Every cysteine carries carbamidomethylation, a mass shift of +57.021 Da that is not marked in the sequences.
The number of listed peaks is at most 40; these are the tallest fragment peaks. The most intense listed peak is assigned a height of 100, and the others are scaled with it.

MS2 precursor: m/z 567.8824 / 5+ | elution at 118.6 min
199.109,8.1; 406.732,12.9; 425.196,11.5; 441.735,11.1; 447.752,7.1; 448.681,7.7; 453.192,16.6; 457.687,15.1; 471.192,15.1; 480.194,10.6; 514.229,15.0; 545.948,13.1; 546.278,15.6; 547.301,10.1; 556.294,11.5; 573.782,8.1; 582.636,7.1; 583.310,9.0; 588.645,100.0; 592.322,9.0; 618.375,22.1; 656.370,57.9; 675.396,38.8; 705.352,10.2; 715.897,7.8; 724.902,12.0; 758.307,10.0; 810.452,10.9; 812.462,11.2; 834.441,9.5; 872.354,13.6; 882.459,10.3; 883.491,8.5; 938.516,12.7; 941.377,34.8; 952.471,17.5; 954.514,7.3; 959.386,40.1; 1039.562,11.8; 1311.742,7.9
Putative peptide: LGDHGYDNSLPSMHPFLAAHGPAFRK (prob. 90%)
Chemical formula: C128H187N37O35S | Mass error: +1.6 ppm | Explained intensity: 65% | Observed mass: 2834.376 Da
What each peak is: 406.732 = y7^2+, 453.192 = int. PSMH, 471.192 = b9-18^2+, 480.194 = b9^2+, 556.294 = y15^3+, 588.645 = y16^3+, 618.375 = y5, 656.370 = y12^2+, 675.396 = y6, 724.902 = y13^2+, 758.307 = b7, 812.462 = y7, 872.354 = b8, 882.459 = y16^2+, 883.491 = y8, 941.377 = b9-18, 959.386 = b9, 1311.742 = y12

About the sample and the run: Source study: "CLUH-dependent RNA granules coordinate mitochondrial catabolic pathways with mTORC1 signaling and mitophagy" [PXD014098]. The sample under study is from Mus musculus. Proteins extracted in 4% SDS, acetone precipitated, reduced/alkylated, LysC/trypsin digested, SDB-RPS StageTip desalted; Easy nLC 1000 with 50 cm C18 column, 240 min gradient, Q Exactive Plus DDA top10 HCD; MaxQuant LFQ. Experimental condition: material: primary hepatocytes; genotype: liver-specific Cluh knockout. The digesting enzyme was trypsin. The fragments were produced by HCD.